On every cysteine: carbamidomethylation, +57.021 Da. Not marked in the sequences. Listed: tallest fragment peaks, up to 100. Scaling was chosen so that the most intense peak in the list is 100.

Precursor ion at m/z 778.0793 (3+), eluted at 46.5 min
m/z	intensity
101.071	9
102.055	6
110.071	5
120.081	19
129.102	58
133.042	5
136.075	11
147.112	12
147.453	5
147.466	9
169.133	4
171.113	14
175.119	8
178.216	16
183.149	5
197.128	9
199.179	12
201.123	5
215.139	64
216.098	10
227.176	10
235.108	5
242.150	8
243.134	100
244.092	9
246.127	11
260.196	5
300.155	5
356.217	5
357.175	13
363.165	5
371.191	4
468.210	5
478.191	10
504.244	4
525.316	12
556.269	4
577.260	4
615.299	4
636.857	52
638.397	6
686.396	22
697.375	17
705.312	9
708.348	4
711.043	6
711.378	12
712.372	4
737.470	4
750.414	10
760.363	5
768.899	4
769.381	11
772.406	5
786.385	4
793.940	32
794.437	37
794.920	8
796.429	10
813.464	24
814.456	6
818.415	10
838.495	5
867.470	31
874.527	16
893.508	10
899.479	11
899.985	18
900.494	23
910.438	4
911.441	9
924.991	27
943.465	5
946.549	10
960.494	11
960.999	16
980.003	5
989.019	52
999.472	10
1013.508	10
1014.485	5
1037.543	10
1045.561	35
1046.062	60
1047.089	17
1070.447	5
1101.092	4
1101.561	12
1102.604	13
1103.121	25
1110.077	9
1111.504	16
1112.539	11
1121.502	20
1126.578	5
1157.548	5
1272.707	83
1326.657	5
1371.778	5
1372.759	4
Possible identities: {"LELGADFSQVPSVDHVLHQLK": 0.99}
Theoretical neutral mass: 2331.2223 Da
Intensity explained: 67%
Backbone bonds with an ion: 16 of 20
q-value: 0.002
Observed mass: 2331.216 Da
Specificity: one end was not made by the enzyme
Residues whose order the peaks leave open: P11-D14, H18-Q19
Fragment assignments:
  101.071 imm Q
  102.055 imm E
  110.071 imm H
  120.081 imm F
  129.102 y1-H2O
  147.112 y1
  169.133 VP-CO internal
  171.113 LG internal
  197.128 VP internal
  215.139 a2
  216.098 SQ internal
  235.108 FS internal
  242.150 QL internal
  243.134 b2
  244.092 GAD internal
  260.196 y2
  300.155 ELG internal
  356.217 b3
  357.175 LGAD internal
  363.165 FSQ internal
  371.191 ELGA internal
  478.191 DFSQ internal
  525.316 y4
  636.857 y11++
  638.397 y5
  686.396 y12++
  697.375 y19+++
  737.470 y6
  750.414 y13++
  772.406 precursor-NH3+++
  793.940 y14++
  794.437 y14++ iso1
  867.470 y15++
  874.527 y7
  924.991 y16++
  943.465 b9-H2O
  960.494 y17++
  960.999 y17++ iso1
  980.003 y18-H2O++
  989.019 y18++
  1045.561 y19++
  1046.062 y19++ iso1
  1101.092 y20-H2O++
  1101.561 y20-NH3++
  1110.077 y20++
  1272.707 y11
  1326.657 b13-NH3
  1371.778 y12
  1372.759 y12 iso1

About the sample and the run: Sample details: run type: standard; material: synthetic tryptic peptide pool. Instrument = Orbitrap Fusion ETD; fragmentation = HCD. No biological sample was used; the peptides were synthesised.